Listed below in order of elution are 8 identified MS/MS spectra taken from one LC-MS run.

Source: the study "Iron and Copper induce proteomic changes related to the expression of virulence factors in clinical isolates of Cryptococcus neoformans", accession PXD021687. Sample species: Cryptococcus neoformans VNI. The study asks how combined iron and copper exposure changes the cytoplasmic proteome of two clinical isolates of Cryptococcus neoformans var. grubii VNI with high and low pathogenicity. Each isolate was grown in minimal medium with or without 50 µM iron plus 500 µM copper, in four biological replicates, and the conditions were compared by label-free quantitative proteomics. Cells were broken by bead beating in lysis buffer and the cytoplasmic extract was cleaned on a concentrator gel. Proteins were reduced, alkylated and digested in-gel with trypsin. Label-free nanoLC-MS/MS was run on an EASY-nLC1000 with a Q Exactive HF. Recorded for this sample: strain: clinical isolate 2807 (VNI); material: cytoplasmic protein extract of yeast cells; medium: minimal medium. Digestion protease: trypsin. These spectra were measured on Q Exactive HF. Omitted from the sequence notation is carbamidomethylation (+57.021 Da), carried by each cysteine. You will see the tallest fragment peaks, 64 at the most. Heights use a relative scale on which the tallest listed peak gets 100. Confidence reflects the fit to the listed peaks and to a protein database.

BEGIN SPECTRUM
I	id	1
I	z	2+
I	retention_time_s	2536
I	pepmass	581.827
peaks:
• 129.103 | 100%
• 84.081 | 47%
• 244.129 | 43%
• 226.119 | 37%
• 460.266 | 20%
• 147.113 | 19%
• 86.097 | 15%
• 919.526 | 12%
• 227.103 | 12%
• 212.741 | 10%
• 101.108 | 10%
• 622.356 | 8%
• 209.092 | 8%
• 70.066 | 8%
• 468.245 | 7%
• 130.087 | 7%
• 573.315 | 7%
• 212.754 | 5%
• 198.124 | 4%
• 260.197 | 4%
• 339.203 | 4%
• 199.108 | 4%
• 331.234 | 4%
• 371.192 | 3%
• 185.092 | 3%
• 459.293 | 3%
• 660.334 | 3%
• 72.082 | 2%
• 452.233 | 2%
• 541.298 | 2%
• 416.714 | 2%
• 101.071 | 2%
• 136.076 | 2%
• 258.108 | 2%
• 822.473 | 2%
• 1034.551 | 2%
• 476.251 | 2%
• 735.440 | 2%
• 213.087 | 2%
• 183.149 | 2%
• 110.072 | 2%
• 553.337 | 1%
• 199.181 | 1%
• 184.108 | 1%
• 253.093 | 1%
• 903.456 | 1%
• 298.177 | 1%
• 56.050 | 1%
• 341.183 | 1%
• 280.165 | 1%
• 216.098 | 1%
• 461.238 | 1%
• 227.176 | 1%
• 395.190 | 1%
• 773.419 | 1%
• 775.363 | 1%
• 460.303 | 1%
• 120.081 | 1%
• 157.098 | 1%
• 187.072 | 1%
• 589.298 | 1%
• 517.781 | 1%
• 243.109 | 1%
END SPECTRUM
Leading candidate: KDPSIYQAIK [99%]
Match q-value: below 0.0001; Protein: Argonaute (CNAG_04609, J9VW13); Protein positions: 590-599
Annotated peaks: {"70.066": "imm(P)", "84.081": "imm(K-NH3)", "86.097": "imm(L/I)", "101.071": "imm(Q)", "101.108": "a1", "129.103": "y1-H2O", "130.087": "y1-NH3", "136.076": "imm(Y)", "147.113": "y1", "157.098": "internal PS-CO", "185.092": "internal PS", "213.087": "internal DP", "226.119": "b2-H2O", "227.103": "b2-NH3", "244.129": "b2", "260.197": "y2", "280.165": "internal PSI-H2O", "298.177": "internal PSI", "331.234": "y3", "341.183": "b3", "416.714": "b7++", "452.233": "b8++", "459.293": "y4", "460.266": "y8++", "461.238": "internal PSIY", "476.251": "internal IYQA", "517.781": "y9++", "541.298": "b5", "573.315": "precursor-NH3++", "589.298": "internal PSIYQ", "622.356": "y5", "660.334": "internal PSIYQA", "735.440": "y6", "822.473": "y7", "903.456": "b8", "919.526": "y8", "1034.551": "y9"}

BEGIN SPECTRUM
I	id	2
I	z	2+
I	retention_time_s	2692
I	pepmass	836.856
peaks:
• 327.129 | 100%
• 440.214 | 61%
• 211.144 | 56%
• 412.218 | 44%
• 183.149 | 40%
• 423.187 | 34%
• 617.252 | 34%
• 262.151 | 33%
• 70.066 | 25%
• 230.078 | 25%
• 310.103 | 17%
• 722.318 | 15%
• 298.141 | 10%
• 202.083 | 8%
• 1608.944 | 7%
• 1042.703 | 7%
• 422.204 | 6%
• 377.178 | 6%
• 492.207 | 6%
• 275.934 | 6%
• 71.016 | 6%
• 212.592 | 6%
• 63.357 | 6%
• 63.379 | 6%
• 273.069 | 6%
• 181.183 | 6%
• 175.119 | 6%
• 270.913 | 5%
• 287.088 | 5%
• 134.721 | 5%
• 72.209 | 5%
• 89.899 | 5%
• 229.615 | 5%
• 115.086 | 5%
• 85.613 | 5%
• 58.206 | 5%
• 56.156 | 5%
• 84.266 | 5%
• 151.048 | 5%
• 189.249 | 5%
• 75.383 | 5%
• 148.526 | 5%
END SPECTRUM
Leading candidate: NDPLPTGDANDADDSR [90%]
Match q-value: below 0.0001; Protein: E3 ubiquitin ligase complex SCF subunit (CNAG_00829, J9VMR1); Protein positions: 68-83
Annotated peaks: {"70.066": "imm(P)", "175.119": "y1", "183.149": "internal PL-CO", "202.083": "a2", "211.144": "internal PL", "230.078": "b2", "262.151": "y2", "310.103": "b3-NH3", "327.129": "b3", "377.178": "y3", "412.218": "a4", "422.204": "b4-H2O", "423.187": "b4-NH3", "440.214": "b4", "492.207": "y4", "617.252": "y12++", "722.318": "y14++"}

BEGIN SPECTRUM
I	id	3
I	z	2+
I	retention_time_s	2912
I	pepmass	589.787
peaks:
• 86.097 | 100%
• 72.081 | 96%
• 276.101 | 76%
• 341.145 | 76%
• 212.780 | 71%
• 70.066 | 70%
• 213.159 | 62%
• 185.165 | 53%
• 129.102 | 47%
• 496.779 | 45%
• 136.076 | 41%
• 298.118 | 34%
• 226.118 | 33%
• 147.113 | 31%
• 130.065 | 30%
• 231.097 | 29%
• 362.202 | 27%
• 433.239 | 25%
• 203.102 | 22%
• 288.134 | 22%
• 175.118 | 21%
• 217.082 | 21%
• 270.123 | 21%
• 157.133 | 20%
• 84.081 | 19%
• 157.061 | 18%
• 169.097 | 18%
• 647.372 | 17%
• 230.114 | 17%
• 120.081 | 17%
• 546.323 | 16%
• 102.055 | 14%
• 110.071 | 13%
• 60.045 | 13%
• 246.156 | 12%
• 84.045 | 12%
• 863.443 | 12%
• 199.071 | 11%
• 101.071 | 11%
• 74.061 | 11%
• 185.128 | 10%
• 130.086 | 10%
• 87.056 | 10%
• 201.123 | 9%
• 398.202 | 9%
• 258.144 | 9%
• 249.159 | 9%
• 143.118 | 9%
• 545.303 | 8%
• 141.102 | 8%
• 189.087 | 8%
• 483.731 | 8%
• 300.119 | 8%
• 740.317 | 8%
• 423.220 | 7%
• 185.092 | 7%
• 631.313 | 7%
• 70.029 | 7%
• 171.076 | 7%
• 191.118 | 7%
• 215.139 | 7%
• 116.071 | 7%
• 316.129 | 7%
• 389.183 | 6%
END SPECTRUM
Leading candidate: EWSETLASQK [99%]
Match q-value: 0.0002; Protein: Uncharacterized protein (CNAG_04801, J9W087); Protein positions: 43-52
Annotated peaks: {"60.045": "imm(S)", "74.061": "imm(T)", "84.045": "imm(E-H2O)", "84.081": "imm(K-NH3)", "86.097": "imm(L/I)", "101.071": "imm(Q)", "102.055": "a1", "129.102": "y1-H2O", "130.086": "y1-NH3", "147.113": "y1", "258.144": "y2-NH3", "288.134": "a2", "298.118": "b2-H2O", "316.129": "b2", "362.202": "y3", "423.220": "y8-H2O++", "433.239": "y4", "546.323": "y5", "647.372": "y6", "863.443": "y8"}

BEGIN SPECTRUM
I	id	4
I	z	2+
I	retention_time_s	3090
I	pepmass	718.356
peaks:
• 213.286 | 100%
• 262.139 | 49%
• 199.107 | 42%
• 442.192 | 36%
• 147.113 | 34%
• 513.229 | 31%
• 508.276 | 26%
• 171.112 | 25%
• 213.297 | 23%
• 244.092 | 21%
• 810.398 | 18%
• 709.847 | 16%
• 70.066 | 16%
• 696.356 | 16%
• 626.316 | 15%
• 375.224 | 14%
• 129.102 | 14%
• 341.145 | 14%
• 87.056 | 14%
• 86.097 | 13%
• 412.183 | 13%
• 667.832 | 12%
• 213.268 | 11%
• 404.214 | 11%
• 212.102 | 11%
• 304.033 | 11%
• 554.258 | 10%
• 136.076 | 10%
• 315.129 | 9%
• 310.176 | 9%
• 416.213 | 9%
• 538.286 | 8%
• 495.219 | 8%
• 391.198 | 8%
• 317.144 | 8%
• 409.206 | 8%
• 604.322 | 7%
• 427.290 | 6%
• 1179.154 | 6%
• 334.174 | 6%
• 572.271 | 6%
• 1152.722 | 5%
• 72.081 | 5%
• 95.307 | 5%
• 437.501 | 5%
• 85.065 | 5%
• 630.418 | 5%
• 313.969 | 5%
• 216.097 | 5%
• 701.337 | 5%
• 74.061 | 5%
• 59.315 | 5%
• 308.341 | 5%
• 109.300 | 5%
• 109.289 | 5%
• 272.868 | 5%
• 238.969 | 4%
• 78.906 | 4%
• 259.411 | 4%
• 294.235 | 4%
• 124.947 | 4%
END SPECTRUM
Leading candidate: TPNEAINGTYIDK [99%]
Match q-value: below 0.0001; Protein: Small subunit ribosomal protein S11 (CNAG_00672, J9VHE4); Protein positions: 43-55
Annotated peaks: {"70.066": "imm(P)", "74.061": "a1", "86.097": "imm(L/I)", "87.056": "imm(N)", "129.102": "y1-H2O", "136.076": "imm(Y)", "147.113": "y1", "171.112": "a2", "199.107": "b2", "212.102": "internal PN", "216.097": "internal NE-CO", "244.092": "internal NE", "262.139": "y2", "315.129": "internal NEA", "341.145": "internal PNE", "375.224": "y3", "412.183": "internal PNEA", "442.192": "b4", "495.219": "b5-H2O", "513.229": "b5", "538.286": "y4", "626.316": "b6", "667.832": "y12++", "696.356": "y6", "709.847": "precursor-NH3++", "810.398": "y7"}

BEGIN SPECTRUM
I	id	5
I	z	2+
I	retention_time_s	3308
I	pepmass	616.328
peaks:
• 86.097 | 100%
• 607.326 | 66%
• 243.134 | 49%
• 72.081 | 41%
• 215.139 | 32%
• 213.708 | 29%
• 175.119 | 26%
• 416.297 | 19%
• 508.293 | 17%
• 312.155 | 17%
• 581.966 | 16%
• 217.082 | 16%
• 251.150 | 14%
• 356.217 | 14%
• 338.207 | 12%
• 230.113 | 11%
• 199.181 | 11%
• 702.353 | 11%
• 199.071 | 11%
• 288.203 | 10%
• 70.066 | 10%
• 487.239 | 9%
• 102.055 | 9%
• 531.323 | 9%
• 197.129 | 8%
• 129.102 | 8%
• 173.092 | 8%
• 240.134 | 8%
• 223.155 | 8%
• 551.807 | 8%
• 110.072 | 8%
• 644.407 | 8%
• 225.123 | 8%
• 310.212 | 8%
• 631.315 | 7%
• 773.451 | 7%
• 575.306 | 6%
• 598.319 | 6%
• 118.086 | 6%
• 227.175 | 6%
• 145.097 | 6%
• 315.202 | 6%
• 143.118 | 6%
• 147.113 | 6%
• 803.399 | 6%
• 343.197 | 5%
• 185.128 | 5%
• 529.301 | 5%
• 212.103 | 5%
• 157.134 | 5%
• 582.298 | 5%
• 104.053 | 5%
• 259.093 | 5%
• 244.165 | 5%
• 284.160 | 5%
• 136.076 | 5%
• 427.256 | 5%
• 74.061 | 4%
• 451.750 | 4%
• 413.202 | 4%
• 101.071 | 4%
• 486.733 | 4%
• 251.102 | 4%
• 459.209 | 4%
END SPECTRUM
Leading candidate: ESIEELDKIR [99%]
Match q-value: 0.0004; Protein: Succinate dehydrogenase [ubiquinone] flavoprotein subunit, mitochondrial (CNAG_04189, J9VU59); Protein positions: 480-489
Annotated peaks: {"86.097": "imm(L/I)", "102.055": "a1", "175.119": "y1", "199.071": "b2-H2O", "217.082": "b2", "259.093": "internal EE", "288.203": "y2", "312.155": "b3-H2O", "416.297": "y3", "451.750": "y7++", "459.209": "b4", "508.293": "y8++", "531.323": "y4", "551.807": "y9++", "607.326": "precursor-H2O++", "644.407": "y5", "773.451": "y6"}
Probably co-isolated: ELIATANDNLR, charge 2, m/z 615.33; its peaks: b2 243.134, b3 356.217, b4 427.256, y5 631.315, y6 702.353, y7 803.399

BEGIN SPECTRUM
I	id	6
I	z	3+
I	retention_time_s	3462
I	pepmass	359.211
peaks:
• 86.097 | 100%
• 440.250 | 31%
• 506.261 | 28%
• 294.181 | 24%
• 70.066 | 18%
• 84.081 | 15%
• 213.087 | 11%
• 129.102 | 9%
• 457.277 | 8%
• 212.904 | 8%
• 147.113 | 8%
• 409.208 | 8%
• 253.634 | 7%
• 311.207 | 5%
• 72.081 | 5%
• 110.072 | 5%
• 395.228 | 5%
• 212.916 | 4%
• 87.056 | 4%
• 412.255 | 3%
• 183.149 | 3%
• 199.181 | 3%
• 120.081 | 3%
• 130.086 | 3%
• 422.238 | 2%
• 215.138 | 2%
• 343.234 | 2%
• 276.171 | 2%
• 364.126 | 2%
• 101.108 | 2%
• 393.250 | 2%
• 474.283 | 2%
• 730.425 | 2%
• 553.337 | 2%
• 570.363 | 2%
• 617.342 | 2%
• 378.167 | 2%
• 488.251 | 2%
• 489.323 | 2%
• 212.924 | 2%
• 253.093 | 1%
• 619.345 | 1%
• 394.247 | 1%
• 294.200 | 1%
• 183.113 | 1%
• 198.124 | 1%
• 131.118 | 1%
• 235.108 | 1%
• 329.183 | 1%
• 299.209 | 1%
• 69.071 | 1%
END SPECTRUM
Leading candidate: KTLNLPDFK [99%]
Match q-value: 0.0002; Protein: Phosphoketolase (CNAG_06923, J9VR37); Protein positions: 387-395
Annotated peaks: {"70.066": "imm(P)", "84.081": "imm(K-NH3)", "86.097": "imm(L/I)", "87.056": "imm(N)", "101.108": "a1", "120.081": "imm(F)", "129.102": "y1-H2O", "130.086": "y1-NH3", "147.113": "y1", "213.087": "internal PD", "215.138": "internal TL", "253.634": "y4++", "276.171": "y2-H2O", "294.181": "y2", "329.183": "internal TLN", "343.234": "b3", "409.208": "y3", "440.250": "b4-NH3", "457.277": "b4", "488.251": "y4-H2O", "506.261": "y4", "553.337": "b5-NH3", "570.363": "b5", "619.345": "y5"}

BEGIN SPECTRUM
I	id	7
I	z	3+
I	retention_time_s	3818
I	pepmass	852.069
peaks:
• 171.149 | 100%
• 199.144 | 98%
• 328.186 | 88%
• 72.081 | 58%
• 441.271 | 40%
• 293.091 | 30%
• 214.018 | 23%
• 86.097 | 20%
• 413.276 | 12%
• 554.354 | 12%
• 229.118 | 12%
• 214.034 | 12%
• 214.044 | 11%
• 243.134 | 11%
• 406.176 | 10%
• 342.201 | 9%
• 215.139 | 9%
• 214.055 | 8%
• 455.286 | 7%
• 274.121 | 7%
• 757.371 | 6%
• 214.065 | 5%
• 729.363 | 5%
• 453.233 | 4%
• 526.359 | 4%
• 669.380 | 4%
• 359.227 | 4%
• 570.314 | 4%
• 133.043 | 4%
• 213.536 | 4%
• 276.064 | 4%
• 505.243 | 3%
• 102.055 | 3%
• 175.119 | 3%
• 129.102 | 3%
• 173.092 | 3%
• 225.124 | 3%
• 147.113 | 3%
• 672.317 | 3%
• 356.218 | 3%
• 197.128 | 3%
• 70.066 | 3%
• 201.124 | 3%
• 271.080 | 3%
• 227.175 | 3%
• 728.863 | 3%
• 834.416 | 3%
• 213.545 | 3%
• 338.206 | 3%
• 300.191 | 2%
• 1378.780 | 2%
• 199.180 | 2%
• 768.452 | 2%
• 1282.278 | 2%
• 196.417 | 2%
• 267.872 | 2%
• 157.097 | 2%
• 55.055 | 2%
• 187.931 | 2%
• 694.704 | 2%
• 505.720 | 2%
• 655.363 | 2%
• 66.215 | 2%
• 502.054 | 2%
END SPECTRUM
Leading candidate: VVEILDVDSEEQEGATHNEQNAK [90%]
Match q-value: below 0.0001; Protein: 26S proteasome regulatory subunit 6A (CNAG_06153, J9W2N9); Protein positions: 122-144
Annotated peaks: {"72.081": "imm(V)", "86.097": "imm(L/I)", "102.055": "imm(E)", "129.102": "y1-H2O", "147.113": "y1", "171.149": "a2", "173.092": "internal AT", "199.144": "b2", "199.180": "internal IL-CO", "201.124": "y2-NH3", "215.139": "internal EI-CO", "225.124": "internal EI-H2O", "227.175": "internal IL", "229.118": "internal VE", "243.134": "internal EI", "300.191": "a3", "328.186": "b3", "338.206": "internal EIL-H2O", "342.201": "internal VEI", "356.218": "internal EIL", "413.276": "a4", "441.271": "b4", "455.286": "internal VEIL", "526.359": "a5", "554.354": "b5", "669.380": "b6", "768.452": "b7"}

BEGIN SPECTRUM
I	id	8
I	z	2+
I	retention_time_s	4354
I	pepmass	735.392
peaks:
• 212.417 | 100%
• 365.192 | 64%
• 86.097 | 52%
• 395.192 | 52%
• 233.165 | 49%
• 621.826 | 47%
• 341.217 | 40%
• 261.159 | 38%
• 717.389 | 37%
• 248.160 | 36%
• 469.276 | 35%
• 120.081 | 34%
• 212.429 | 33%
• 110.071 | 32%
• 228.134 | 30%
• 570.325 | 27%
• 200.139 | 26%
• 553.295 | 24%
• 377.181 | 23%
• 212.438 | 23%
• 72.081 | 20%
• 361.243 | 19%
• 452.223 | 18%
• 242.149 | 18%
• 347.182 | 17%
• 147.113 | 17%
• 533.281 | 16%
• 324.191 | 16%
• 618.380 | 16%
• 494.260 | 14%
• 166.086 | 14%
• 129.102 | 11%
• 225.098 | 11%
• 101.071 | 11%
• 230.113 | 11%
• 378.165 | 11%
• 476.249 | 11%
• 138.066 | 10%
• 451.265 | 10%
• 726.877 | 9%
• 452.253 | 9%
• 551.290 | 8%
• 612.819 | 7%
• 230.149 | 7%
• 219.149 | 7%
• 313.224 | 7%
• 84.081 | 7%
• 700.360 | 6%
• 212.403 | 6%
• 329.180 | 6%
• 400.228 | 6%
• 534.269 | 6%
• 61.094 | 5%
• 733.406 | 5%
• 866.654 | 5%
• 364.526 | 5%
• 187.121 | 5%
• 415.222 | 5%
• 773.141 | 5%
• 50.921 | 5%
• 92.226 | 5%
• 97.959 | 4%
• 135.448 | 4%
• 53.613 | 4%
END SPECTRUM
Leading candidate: NLHSVWDSGIITK [99%]
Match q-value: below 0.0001; Protein: Nuclease I (CNAG_00264, J9VDQ8); Protein positions: 164-176
Annotated peaks: {"72.081": "imm(V)", "84.081": "imm(K-NH3)", "86.097": "imm(L/I)", "110.071": "imm(H)", "129.102": "y1-H2O", "147.113": "y1", "200.139": "a2", "228.134": "b2", "230.149": "y2-H2O", "248.160": "y2", "347.182": "b3-H2O", "361.243": "y3", "365.192": "b3", "452.223": "b4", "533.281": "b5-H2O", "534.269": "b5-NH3", "551.290": "b5", "553.295": "y10++", "612.819": "y11-H2O++", "618.380": "y6", "621.826": "y11++", "726.877": "precursor-NH3++", "733.406": "y7"}